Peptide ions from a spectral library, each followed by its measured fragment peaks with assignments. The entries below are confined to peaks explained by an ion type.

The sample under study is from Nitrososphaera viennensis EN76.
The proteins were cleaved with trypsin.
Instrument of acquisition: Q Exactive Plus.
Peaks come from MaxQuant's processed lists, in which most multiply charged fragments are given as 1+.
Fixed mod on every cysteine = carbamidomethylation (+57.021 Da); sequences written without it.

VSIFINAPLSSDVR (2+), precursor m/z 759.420
120.081 <17>(Imm-F)  159.113 <3>(a2)  169.097 <4>(b2-H2O)  173.128 <4>(internal SI-CO)  175.119 <9>(y1)  187.108 <13>(b2)  201.123 <5>(internal SI)  228.134 <3>(internal IN)
233.165 <23>(internal IF-CO)  261.160 <22>(internal IF)  274.187 <50>(y2)  282.181 <49>(b3-H2O)  300.192 <22>(b3)  330.180 <4>(internal SIF-H2O)  348.192 <17>(internal SIF)  375.203 <8>(internal FIN)
419.266 <14>(a4)  429.251 <8>(b4-H2O)  446.237 <6>(internal FINA)  447.260 <16>(b4)  461.276 <4>(internal SIFI)  542.330 <3>(b5-H2O)  563.279 <4>(y5)  676.359 <3>(y6)
745.416 <4>(b7)  773.414 <98>(y7)  844.451 <36>(y8)  941.472 <6>(y9-NH3)  958.494 <100>(y9)  1071.578 <48>(y10)  1201.610 <2>(y11-NH3)  1218.647 <36>(y11)
Probability correct: 0.99

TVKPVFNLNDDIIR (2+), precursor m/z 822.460
120.081 <5>(Imm-F)  169.134 <5>(internal PV-CO)  173.128 <17>(a2)  175.119 <7>(y1)  197.128 <8>(internal PV)  201.123 <6>(b2)  228.171 <2>(internal VK)  401.287 <5>(y3)
516.313 <5>(y4)  658.361 <2>(y11 2+)  745.390 <1>(y6)  972.508 <9>(y8)  1119.574 <15>(y9)  1218.644 <5>(y10)  1315.702 <100>(y11)  1443.799 <23>(y12)
Probability correct: 0.99